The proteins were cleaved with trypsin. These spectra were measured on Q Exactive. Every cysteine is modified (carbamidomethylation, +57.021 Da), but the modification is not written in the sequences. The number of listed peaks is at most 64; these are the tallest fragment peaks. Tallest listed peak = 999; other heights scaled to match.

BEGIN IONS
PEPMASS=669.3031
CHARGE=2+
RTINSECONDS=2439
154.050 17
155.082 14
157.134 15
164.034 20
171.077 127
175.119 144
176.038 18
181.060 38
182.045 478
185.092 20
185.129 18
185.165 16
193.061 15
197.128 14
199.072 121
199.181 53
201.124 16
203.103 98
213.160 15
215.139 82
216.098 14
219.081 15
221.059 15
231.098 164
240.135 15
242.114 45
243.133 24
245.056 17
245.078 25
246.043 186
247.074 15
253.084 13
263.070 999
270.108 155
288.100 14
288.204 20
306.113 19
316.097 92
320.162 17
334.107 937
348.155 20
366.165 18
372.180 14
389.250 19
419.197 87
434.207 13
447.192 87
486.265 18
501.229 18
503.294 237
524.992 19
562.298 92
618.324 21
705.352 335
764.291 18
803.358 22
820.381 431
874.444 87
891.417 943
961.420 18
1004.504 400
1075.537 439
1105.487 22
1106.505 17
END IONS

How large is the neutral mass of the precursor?
1336.592 Da, found by subtracting 1.00728 from the m/z and multiplying the difference by 2.

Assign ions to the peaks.
263.070 = b2+, 891.417 = y8+, 334.107 = b3+, 1075.537 = y10+, 820.381 = y7+, 1004.504 = y9+, 705.352 = y6+, 503.294 = y4+, 270.108 = b3-CH4SO+, 175.119 = y1+, 199.072 = b2-CH4SO+, 316.097 = b3-H2O+, 447.192 = b4+, 419.197 = a4+, 215.139 = internal-TI, 803.358 = y7-NH3+, 618.324 = y5+, 288.204 = y2+, 389.250 = y3+, 306.113 = a3+, 185.129 = internal-AL, 486.265 = y4-NH3+, 245.056 = b2-H2O+, 219.081 = internal-M(ox)A, 157.134 = internal-AL-CO, 216.098 = internal-NT, 197.128 = internal-TI-H2O

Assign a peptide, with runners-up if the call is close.
* DM(ox)ALADSDNTIR [0.99]

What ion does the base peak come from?
That peak, m/z 263.070, is b2+: the first 2 residues (DM), charge 1+.

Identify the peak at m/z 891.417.
Peak m/z 891.417 -> y8+: the last 8 residues (ADSDNTIR), charge 1+.

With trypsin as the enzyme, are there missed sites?
The peptide contains none.